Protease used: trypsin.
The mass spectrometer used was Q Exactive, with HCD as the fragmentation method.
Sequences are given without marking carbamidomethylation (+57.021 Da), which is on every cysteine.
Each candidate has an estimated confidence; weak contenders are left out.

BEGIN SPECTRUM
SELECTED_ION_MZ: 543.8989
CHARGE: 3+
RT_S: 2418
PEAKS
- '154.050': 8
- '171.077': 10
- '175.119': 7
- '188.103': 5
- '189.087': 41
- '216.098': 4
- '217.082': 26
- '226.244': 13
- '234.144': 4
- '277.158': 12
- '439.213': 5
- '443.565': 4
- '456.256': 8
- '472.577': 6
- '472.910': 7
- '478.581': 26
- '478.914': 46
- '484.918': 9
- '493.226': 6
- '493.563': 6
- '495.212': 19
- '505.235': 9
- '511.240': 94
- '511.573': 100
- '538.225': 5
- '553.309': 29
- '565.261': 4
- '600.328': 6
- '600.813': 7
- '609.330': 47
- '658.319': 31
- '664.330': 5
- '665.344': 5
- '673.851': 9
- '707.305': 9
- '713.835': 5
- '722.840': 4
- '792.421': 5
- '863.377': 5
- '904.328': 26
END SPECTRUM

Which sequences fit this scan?
SEDS[Phospho]LKKVDS[Phospho]FSK 90%; alternatively SEDS[Phospho]LKKVDSFS[Phospho]K 5%
The peaks do not settle the modification site.

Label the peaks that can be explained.
189.087 (a2), 217.082 (b2), 234.144 (y2), 511.240 (prec-H3PO4(3+)), 511.573 (prec-H3PO4(3+) isotope), 538.225 (prec-NH3(3+)), 565.261 (y5-H3PO4), 600.813 (y10-H3PO4(2+)), 658.319 (y11-H3PO4(2+)), 664.330 (y6-H3PO4), 707.305 (y11(2+)), 722.840 (y12-H3PO4(2+)), 792.421 (y7-H3PO4)

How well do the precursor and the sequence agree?
Computed m/z 543.8985, giving +0.8 ppm error.

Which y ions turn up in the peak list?
y2 and y11.

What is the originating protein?
Calmodulin-binding transcription activator 1 (CAMTA1, Q9FY74), residues 352 to 364; number of other genes with the same peptide: 5.

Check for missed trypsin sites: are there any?
The count is 2, after K6 and K7.